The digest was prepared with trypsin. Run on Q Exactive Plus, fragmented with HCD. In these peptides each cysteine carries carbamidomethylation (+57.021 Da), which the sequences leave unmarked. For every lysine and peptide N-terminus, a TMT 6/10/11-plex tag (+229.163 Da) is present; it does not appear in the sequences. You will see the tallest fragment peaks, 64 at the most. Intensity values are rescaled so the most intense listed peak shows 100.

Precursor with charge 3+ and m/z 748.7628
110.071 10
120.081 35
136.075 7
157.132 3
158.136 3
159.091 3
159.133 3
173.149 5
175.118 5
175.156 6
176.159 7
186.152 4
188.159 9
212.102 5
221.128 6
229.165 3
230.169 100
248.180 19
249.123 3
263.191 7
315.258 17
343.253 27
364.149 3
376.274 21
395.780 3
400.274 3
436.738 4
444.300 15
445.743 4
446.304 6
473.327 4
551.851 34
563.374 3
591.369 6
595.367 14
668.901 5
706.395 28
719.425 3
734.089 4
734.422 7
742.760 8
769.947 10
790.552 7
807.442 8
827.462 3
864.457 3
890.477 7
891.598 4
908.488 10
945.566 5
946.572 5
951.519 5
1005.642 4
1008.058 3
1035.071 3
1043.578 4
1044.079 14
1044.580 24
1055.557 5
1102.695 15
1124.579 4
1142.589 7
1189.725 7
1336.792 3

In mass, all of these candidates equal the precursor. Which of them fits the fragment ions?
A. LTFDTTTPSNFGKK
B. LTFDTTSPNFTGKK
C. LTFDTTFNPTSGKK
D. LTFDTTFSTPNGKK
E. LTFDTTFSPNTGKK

LTFDTTFSPNTGKK, option E. Compare the matched b and y ions: 15 for A, 17 for B, 18 for C, 21 for D and 24 for E.

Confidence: 99%
Assigned peaks: 376.27: y1, 790.55: y3, 395.78: y3++, 891.60: y4, 446.30: y4++, 1005.64: y5, 1102.70: y6, 551.85: y6++, 1189.73: y7, 595.37: y7++, 1336.79: y8, 668.90: y8++, 719.43: y9++, 769.95: y10++, 827.46: y11++, 951.52: y13++, 343.25: b1, 444.30: b2, 591.37: b3, 706.40: b4, 807.44: b5, 908.49: b6, 1055.56: b7, 1142.59: b8, 890.48: b6-H2O, 1124.58: b8-H2O, 315.26: a1, 563.37: a3, 742.76: precursor-H2O+++, 212.10: int. PN, 221.13: int. TF-CO, 249.12: int. TF, 364.15: int. TFD, 120.08: Imm-F, 230.17: whole tag